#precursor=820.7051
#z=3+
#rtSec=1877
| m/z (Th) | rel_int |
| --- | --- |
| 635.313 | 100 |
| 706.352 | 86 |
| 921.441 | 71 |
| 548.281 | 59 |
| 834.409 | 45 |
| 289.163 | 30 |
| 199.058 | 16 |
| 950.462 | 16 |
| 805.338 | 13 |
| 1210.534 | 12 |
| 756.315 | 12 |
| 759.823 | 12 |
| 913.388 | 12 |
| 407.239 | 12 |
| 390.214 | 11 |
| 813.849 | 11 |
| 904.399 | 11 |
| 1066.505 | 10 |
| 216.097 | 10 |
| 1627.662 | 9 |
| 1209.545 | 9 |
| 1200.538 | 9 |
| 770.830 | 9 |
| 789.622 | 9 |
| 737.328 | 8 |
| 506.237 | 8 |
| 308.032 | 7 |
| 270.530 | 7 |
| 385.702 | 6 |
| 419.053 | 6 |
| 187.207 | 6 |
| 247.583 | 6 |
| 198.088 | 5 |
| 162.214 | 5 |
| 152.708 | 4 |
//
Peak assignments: 198.088 [int. QS-H2O], 216.097 [int. QS], 289.163 [y(3)], 390.214 [y(4)], 407.239 [b(3)], 548.281 [y(6)], 635.313 [y(7)], 706.352 [y(8)], 805.338 [b(15)-NH3++], 813.849 [b(15)++], 834.409 [y(9)], 921.441 [y(10)], 950.462 [b(8)], 1209.545 [b(11)]
Putative peptide: [Acetyl]-VKHLDGEEDGSSDQSQASGTTGGR (90%)
Modifications: acetylation on the N-terminus
Monoisotopic mass: 2459.0797 Da
Mass error: +5.6 ppm
Matched intensity: 72%
Bonds covered: 10 of 23
Source protein: Melanoma-associated antigen D2 (MAGED2, Q9UNF1)
Location: 180-203

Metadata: The sample was obtained from Homo sapiens. Proteolysis was carried out with trypsin. Dissociation method: HCD.